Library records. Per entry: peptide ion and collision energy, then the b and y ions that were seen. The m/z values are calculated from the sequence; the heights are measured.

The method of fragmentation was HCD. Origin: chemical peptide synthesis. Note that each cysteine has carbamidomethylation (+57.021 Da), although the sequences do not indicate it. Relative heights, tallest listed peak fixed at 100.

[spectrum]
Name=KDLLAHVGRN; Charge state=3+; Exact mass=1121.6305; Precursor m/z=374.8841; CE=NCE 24
497.78 : 100 y9^2
445.25 : 49 y4
346.18 : 31 y3
440.26 : 24 y8^2
291.66 : 22 y5^2
133.06 : 20 y1
339.70 : 17 b6^2
383.72 : 13 y7^2
541.33 : 12 b5
327.18 : 12 y6^2
582.31 : 11 y5
678.39 : 8 b6
653.35 : 8 y6
766.43 : 4 y7
244.13 : 3 b2
389.23 : 3 b7^2

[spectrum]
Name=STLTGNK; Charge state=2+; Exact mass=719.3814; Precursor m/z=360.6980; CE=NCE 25
532.31 : 100 y5
419.22 : 66 y4
189.09 : 51 b2
318.18 : 19 y3
147.11 : 15 y1
633.36 : 9 y6
266.66 : 6 y5^2
261.16 : 5 y2
317.18 : 2 y6^2
403.22 : 2 b4
302.17 : 1 b3
574.28 : 1 b6

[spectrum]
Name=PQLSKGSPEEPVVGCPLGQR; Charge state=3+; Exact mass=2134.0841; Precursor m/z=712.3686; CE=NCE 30
787.39 : 100 y7
886.46 : 69 y8
570.34 : 51 y5
575.79 : 42 b11^2
541.79 : 41 y10^2
226.12 : 39 b2
1082.58 : 29 y10
1053.52 : 29 b10
527.26 : 25 b10^2
625.32 : 24 b12^2
339.20 : 19 b3
730.37 : 19 y6
985.52 : 14 y9
888.45 : 14 b17^2
698.38 : 12 b7
175.12 : 11 y1
360.20 : 8 y3
924.48 : 8 b9
365.69 : 7 y6^2
285.67 : 6 y5^2
473.28 : 6 y4
462.74 : 5 b9^2
955.49 : 5 y18^2
674.86 : 4 b13^2
1249.64 : 4 b12
426.23 : 4 b4
1211.62 : 3 y11
303.18 : 3 y2
795.44 : 3 b8

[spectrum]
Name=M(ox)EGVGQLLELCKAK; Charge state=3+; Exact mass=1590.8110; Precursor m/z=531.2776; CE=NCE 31
748.40 : 100 y6
580.33 : 63 y10^2
658.37 : 62 y12^2
619.36 : 53 y5
861.49 : 49 y7
506.28 : 39 y4
618.26 : 34 b6
731.34 : 26 b7
431.25 : 23 y7^2
277.09 : 20 b2
147.11 : 17 y1
722.90 : 16 y13^2
487.79 : 15 y8^2
974.57 : 15 y8
346.24 : 14 y3
629.86 : 13 y11^2
433.18 : 13 b4
218.15 : 10 y2
334.11 : 10 b3
310.18 : 9 y5^2
374.70 : 8 y6^2
490.20 : 7 b5
551.82 : 5 y9^2
1159.65 : 3 y10
844.42 : 3 b8
973.47 : 2 b9
253.64 : 1 y4^2

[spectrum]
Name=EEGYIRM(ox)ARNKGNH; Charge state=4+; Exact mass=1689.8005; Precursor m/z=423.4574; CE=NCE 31
156.08 : 100 y1
478.25 : 40 y12^3
404.88 : 15 y10^3
521.26 : 6 y13^3
459.24 : 6 y11^3
367.19 : 4 y9^3
398.71 : 2 y7^2
483.72 : 1 b8^2
327.14 : 1 y3
455.24 : 1 y4

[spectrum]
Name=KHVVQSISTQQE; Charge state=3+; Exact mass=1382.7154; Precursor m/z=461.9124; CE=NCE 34
148.06 : 100 y1
679.39 : 33 b6
365.23 : 32 b3
792.47 : 29 b7
396.74 : 26 b7^2
440.26 : 23 b8^2
276.12 : 18 y2
266.16 : 16 b2
879.50 : 14 b8
340.20 : 14 b6^2
592.36 : 13 b5
490.78 : 7 b9^2
554.81 : 7 b10^2
980.55 : 5 b9
1108.61 : 3 b10
232.65 : 3 b4^2
296.68 : 2 b5^2

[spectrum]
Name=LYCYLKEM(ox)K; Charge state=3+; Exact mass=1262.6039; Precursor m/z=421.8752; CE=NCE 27
575.77 : 100 y8^2
494.24 : 74 y7^2
827.43 : 33 y6
664.37 : 17 y5
551.29 : 13 y4
294.15 : 11 y2
423.19 : 6 y3
987.46 : 6 y7
147.11 : 6 y1
437.19 : 5 b3
277.15 : 5 b2
414.22 : 5 y6^2
600.25 : 3 b4
332.69 : 1 y5^2
713.33 : 1 b5

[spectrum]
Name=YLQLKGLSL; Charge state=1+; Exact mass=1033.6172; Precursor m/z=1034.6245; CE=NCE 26
816.50 : 100 b7
405.21 : 74 b3
903.53 : 45 b8
518.30 : 39 b4
517.33 : 36 y5
703.41 : 33 b6
646.39 : 24 b5
630.42 : 20 y6
758.48 : 13 y7
277.15 : 4 b2

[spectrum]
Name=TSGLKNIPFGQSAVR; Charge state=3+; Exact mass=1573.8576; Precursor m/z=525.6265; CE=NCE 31
617.34 : 100 y6
714.41 : 63 b7
764.40 : 62 y7
861.46 : 58 y8
431.23 : 50 y8^2
432.26 : 40 y4
601.33 : 28 b6
560.32 : 19 y5
189.09 : 16 b2
693.90 : 11 y13^2
175.12 : 11 y1
345.22 : 10 y3
737.41 : 9 y14^2
406.24 : 7 b8^2
1088.58 : 6 y10
665.39 : 5 y12^2
608.84 : 5 y11^2
487.29 : 4 b5
958.54 : 4 b9
246.11 : 4 b3
359.19 : 4 b4
974.54 : 3 y9
572.31 : 3 b11^2
274.19 : 3 y2
357.71 : 3 b7^2
1015.56 : 2 b10
280.66 : 1 y5^2

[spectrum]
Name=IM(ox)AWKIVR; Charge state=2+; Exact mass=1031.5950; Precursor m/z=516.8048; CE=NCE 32
772.48 : 100 y6
460.26 : 58 y7^2
701.45 : 36 y5
515.37 : 32 y4
261.13 : 24 b2
175.12 : 17 y1
387.27 : 16 y3
332.16 : 16 b3
386.75 : 16 y6^2
919.52 : 9 y7
274.19 : 7 y2
351.23 : 7 y5^2
518.24 : 2 b4
858.49 : 1 b7
646.34 : 1 b5

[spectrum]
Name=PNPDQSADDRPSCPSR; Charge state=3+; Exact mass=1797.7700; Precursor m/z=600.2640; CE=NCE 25
794.34 : 100 y14^2
212.10 : 32 b2
487.73 : 11 y8^2
688.30 : 7 y12^2
851.37 : 7 y15^2
624.28 : 5 y11^2
745.82 : 4 y13^2
580.76 : 3 y10^2
825.34 : 3 b8
430.21 : 2 y7^2
424.18 : 1 b4
545.24 : 1 y9^2
703.32 : 1 y6
552.24 : 1 b5
175.12 : 1 y1
859.42 : 1 y7
548.74 : 1 b10^2
639.27 : 1 b6
359.20 : 1 y3
309.16 : 1 b3